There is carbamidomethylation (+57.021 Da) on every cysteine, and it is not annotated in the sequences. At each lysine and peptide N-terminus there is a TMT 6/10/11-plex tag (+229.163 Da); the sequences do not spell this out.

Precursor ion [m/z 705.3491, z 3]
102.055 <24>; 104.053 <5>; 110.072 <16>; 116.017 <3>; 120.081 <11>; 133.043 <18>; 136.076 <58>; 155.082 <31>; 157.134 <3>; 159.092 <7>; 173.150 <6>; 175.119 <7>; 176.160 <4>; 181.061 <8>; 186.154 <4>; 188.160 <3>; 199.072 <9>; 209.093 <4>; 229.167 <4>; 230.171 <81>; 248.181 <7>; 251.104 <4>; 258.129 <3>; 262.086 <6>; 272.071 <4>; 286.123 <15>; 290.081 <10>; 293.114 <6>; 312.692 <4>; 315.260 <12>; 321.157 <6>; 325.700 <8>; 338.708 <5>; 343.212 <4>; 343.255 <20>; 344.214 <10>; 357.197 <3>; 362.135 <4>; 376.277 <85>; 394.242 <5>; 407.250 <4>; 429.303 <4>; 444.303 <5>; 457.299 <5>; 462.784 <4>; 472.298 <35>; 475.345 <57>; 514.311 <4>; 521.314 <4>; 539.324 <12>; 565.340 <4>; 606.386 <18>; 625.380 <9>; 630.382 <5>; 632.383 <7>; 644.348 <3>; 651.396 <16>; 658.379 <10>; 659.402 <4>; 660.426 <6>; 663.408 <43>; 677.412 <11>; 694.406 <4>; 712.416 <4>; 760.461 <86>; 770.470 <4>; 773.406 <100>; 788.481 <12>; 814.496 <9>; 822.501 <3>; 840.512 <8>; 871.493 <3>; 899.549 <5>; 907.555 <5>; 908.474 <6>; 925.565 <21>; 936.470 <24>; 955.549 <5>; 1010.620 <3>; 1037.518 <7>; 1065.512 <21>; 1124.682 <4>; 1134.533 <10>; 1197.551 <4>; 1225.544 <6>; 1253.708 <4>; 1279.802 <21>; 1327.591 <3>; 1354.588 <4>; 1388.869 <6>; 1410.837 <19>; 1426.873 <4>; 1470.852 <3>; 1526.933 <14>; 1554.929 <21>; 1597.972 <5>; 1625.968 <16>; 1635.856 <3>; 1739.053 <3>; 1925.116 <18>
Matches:
- IEWDYECEPGMVK (confident)
Mods: only the fixed ones
Elemental formula: C89[13C]8H146N18[15N]2O28S2
Monoisotopic mass: 2113.0266 Da
Precursor error: -0.5 ppm
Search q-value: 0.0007
From protein: Kinetochore protein Spc24 (SPC24, Q8NBT2)
Position in protein: 149-161
Stretches of unproven order: none
Interpreted peaks: y1 (376.277); y2 (475.345); y3 (606.386); y4 (663.408); y5 (760.461); b1 (343.255); b2 (472.298); b3 (658.379); b4 (773.406); b5 (936.470); b6 (1065.512); b7 (1225.544); b8 (1354.588); y6-H2O (871.493); a1 (315.260); a2 (444.303); a3 (630.382); a5 (908.474); a6 (1037.518); a7 (1197.551); int. PG (155.082); int. EC-CO (262.086); int. EC-H2O (272.071); int. PGM (286.123); int. EC (290.081); int. YE (293.114); immonium E (102.055); immonium M (104.053); immonium C(cam) (133.043); immonium Y (136.076); immonium W (159.092); cleaved tag (230.171)

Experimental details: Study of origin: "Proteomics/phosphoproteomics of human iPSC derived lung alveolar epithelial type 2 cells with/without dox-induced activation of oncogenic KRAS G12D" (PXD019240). The biological source of the sample is Homo sapiens. Conditions of this sample: strain: iPSC line with NKX2-1 GFP and SFTPC tdTomato reporters; material: iPSC-derived alveolar epithelial type 2 cells; genotype: doxycycline-inducible KRAS G12D in AAVS1; extract: whole proteome; tmt mix: doxycycline vs vehicle. Digest: trypsin. The measurements were made on Q Exactive HF-X. Fragment peaks have been charge-reduced to 1+ wherever their charge could be determined.